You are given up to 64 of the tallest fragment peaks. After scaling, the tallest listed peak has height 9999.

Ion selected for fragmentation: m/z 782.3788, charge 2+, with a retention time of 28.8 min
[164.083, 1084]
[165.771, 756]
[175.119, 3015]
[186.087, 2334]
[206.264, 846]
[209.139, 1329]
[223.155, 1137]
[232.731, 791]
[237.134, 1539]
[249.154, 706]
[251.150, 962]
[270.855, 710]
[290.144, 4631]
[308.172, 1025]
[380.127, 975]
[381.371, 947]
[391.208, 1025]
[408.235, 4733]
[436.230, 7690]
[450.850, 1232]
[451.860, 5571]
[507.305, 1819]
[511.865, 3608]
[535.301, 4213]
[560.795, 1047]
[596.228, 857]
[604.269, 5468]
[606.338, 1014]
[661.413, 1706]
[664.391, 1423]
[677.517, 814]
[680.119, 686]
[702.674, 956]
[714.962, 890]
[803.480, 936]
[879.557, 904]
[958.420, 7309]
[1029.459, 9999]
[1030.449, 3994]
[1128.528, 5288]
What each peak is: y1 +R at 175.119; y2 +D at 290.144; y5 +AQD at 604.269; y9 at 958.420; y10 +A at 1029.459; y11 +V at 1128.528; b2 +AN at 186.087; b4 +LH at 436.230; b5 +V at 535.301; b6 +A at 606.338; a4 at 408.235; a5 at 507.305; internal-HV-CO at 209.139; internal-LH-CO at 223.155; internal-HV at 237.134; internal-LH at 251.150; internal-HVA at 308.172
Call: ANLHVAPAADAQDDR
Confidence in the match: confident, 99%
Chemical formula: C64H102N22O24; Precursor error: -0.4 ppm; Explained intensity: 66%; Bond coverage: 7 of 14; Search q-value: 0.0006; Protein match: ubiquitinyl hydrolase 1 (PTSG_07883, F2UGL5); Position in protein: 4585-4599; Species: Salpingoeca rosetta; Residues the ladder does not order: A1-N2, L3-H4, P7-D10, A11-D13

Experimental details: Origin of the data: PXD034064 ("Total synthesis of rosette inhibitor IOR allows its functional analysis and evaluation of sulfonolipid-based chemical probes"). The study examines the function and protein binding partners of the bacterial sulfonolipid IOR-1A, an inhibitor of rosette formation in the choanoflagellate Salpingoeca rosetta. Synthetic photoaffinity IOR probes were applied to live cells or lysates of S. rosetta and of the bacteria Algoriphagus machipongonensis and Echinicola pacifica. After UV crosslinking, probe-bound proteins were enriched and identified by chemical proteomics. Digestion was done with trypsin.